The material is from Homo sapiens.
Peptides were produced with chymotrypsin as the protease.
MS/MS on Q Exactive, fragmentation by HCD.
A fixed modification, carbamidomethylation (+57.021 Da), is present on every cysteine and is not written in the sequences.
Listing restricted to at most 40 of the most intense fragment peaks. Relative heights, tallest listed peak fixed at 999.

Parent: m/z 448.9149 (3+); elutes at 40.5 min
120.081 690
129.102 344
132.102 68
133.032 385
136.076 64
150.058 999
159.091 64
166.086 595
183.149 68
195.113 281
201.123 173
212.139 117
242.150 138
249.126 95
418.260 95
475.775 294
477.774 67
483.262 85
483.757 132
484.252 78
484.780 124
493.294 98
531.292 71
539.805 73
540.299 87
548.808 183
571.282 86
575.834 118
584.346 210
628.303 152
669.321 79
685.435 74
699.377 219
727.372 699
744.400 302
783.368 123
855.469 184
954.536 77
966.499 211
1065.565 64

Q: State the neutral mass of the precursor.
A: 1343.723 Da, calculated as (m/z − 1.00728) × 3.

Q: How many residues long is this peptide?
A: The peptide is 12 residues long.

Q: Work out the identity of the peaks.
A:
ion	m/z
y1 +M	150.058
y2 +V	249.126
b5	571.282
b6 +G	628.303
b7 +V	727.372
b8 +K	855.469
b9^2 +L	484.780
b10^2 +Q	548.808
b9-H2O^2	475.775
b10-H2O^2	539.805
b10-NH3^2	540.299
a2	201.123
a7	699.377

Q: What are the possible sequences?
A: DLRGEGVKLQVM - high

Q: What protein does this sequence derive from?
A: Lysine--tRNA ligase (KARS1, Q15046), residues 146 to 157.